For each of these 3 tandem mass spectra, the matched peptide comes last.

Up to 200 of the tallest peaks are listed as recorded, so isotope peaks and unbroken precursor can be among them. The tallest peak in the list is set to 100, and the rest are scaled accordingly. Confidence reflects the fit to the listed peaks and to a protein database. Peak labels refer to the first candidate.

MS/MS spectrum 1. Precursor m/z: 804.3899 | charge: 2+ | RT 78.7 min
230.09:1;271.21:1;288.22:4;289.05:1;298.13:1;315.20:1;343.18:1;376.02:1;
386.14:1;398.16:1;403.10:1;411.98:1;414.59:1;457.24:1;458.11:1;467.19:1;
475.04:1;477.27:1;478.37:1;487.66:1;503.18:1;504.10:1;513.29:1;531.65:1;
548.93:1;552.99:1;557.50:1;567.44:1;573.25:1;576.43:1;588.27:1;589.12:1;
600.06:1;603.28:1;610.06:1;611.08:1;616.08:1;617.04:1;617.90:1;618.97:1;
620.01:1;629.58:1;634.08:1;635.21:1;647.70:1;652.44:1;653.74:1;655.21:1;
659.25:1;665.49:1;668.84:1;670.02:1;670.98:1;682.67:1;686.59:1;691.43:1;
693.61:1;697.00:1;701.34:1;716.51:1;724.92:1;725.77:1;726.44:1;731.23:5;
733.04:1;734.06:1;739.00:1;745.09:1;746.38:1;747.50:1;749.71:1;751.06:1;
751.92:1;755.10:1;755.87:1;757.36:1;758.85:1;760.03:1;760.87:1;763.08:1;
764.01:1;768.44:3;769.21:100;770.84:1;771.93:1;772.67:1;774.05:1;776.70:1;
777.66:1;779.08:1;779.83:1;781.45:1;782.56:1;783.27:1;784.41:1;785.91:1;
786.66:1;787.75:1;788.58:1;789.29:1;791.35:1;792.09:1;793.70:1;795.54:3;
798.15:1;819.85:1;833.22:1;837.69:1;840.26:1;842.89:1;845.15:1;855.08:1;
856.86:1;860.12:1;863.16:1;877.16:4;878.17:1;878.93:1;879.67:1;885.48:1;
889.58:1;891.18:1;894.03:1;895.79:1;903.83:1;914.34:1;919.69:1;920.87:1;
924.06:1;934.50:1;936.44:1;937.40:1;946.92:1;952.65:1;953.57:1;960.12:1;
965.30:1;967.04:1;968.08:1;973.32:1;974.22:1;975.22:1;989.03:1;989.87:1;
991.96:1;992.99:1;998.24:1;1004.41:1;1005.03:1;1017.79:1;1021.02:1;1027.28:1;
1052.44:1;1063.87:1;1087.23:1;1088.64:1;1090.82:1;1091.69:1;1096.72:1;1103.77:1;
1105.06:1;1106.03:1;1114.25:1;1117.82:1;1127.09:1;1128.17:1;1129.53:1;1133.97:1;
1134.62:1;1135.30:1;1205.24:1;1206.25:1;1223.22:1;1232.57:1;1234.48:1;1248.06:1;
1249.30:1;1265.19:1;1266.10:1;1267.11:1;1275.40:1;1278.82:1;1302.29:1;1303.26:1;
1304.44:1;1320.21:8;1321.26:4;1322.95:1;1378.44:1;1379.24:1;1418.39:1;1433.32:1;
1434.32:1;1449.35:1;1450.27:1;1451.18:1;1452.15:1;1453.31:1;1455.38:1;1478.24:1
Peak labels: 288.22 y2 +LR, 877.16 y7, 731.23 b4, 1320.21 b9, 878.17 y7 isotope, 1321.26 b9 isotope
Best match: [TMT6plex]-LC[Carbamidomethyl]LDNEC[Carbamidomethyl]ADLR - 90%
Monoisotopic mass: 1606.7646 Da

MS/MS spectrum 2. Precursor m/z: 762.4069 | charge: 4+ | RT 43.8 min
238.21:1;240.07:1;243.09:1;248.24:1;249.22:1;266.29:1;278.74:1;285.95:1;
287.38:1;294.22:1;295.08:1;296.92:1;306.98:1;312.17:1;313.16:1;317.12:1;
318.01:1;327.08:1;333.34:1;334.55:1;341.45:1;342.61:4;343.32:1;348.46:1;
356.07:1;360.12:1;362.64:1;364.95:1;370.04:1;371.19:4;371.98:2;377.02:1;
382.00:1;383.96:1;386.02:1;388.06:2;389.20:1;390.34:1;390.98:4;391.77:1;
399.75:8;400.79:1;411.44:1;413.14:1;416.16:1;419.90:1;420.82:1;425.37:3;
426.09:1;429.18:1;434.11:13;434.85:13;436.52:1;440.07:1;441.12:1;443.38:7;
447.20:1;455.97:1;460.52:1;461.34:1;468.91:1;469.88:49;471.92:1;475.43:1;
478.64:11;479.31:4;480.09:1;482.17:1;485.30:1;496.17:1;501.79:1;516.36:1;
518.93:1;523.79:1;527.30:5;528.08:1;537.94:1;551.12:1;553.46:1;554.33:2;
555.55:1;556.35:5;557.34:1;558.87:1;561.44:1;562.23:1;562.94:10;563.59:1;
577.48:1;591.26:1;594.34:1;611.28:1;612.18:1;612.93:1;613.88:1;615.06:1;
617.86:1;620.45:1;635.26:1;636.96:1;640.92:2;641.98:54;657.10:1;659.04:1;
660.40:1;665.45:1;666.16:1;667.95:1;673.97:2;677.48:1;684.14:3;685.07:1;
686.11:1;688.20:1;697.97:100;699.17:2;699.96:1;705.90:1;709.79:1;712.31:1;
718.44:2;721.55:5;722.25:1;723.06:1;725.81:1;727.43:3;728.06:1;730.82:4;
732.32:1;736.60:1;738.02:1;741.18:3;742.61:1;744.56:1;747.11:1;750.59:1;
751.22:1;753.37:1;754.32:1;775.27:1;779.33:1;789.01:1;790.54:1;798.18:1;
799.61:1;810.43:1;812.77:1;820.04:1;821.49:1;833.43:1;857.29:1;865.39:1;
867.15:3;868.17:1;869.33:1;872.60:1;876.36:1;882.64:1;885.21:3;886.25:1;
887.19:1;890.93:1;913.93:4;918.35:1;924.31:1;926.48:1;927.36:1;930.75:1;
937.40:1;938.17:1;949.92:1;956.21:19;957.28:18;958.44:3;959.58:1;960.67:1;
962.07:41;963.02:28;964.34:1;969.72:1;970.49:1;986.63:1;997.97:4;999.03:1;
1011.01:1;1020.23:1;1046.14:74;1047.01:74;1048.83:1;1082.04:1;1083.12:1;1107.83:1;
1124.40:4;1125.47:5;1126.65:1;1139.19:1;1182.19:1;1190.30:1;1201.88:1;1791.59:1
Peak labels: 913.93 y16++, 962.07 y17++ +P, 641.98 y17+++, 997.97 y18++ +A, 1046.14 y19++ +P, 697.97 y19+++, 721.55 y20+++ +A, 1125.47 y21++ +S, 388.06 b2 +[TMT6plex]-SA, 556.35 b4 +PA, 684.14 b5 +Q, 342.61 b5++, 741.18 b6 +G, 399.75 b7++ +G, 885.21 b8 +S, 956.21 b9 +A, 478.64 b9++, 527.30 b10++ +P, 1124.40 b11 +A, 562.94 b11++, 434.11 b8-H2O++, 389.20 b2 isotope, 557.34 b4 isotope, 685.07 b5 isotope, 886.25 b8 isotope
Best match: [TMT6plex]-SAPAQGGSAPAPPPPPTHTVQHEGFLLR - 90%
Monoisotopic mass: 3045.5987 Da

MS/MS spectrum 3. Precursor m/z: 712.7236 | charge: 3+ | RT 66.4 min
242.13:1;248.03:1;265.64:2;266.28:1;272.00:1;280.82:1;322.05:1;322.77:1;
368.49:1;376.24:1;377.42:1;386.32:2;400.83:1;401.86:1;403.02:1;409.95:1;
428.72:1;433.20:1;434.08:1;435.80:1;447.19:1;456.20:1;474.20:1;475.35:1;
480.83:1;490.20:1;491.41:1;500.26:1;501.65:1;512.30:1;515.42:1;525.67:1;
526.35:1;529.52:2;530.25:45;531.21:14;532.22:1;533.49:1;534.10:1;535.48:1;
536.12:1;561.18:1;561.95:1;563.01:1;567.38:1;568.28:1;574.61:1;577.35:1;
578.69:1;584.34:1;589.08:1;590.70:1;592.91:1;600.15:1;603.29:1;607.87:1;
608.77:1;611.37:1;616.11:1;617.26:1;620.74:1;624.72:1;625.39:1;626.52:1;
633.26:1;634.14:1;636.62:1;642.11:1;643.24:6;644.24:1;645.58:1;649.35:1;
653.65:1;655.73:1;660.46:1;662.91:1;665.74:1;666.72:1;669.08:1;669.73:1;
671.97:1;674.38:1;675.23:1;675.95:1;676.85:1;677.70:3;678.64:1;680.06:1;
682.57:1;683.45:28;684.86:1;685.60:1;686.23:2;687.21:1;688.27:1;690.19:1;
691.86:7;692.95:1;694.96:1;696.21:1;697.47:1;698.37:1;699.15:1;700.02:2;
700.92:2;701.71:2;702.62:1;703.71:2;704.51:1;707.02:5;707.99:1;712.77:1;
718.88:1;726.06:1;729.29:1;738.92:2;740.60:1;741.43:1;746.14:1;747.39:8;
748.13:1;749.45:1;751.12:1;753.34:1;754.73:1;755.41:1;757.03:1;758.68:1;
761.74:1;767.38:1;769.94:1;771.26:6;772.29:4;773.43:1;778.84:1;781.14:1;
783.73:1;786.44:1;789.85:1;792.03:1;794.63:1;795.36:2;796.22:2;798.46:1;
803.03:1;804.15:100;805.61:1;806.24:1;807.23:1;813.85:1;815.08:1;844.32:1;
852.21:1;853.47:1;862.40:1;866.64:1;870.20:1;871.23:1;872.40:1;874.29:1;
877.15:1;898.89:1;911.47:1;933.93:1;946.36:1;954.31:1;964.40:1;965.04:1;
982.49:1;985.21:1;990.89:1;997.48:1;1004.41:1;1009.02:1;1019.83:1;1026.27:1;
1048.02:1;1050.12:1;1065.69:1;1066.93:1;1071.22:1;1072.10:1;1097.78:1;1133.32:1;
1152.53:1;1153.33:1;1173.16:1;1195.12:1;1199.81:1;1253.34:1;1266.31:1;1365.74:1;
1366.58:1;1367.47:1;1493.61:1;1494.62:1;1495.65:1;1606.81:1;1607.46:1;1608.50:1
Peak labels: 530.25 y3 +PGK[TMT6plex], 265.64 y3++, 643.24 y4 +L, 771.26 y5 +Q, 683.45 b11++, 747.39 b12++ +Q, 804.15 b6 or b13++, 531.21 y3 isotope, 644.24 y4 isotope, 772.29 y5 isotope
Best match: [TMT6plex]-MLSSGVC[Carbamidomethyl]TSNVQLPGK[TMT6plex] - 90%
Monoisotopic mass: 2135.1484 Da

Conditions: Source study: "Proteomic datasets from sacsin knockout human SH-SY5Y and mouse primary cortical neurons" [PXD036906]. Sample species: Mus musculus. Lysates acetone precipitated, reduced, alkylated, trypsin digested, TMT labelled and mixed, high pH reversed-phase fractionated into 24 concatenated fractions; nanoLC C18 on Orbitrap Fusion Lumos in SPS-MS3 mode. Proteins were cut into peptides with trypsin. Precursors were fragmented using CID. Expect fragment mass errors of up to 0.5 m/z.